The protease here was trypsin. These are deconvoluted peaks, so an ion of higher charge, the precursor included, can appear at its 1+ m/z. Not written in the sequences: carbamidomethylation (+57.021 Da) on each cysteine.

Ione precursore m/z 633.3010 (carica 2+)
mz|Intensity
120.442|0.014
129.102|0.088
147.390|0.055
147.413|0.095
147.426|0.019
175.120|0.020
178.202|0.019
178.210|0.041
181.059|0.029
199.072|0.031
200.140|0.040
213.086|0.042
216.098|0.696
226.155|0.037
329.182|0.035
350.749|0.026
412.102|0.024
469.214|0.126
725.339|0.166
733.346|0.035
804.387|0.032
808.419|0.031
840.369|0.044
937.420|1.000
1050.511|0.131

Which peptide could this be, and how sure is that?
{"SQIPDMQQYR": "very strong"}

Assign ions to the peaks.
y7	937.420
b2	216.098
y5	725.339
y8	1050.511
y7^2	469.214
y6	840.369
int(PD)	213.086
b3	329.182
b2-NH3	199.072
y1	175.120

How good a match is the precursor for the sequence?
By calculation the m/z is 633.3008, which means an error of +0.3 ppm.

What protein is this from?
Uncharacterized protein LOC113492293 (LOC113492293, A0A7E5VB78, Trichoplusia ni), residues 741 to 750.

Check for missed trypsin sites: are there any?
No missed cleavages.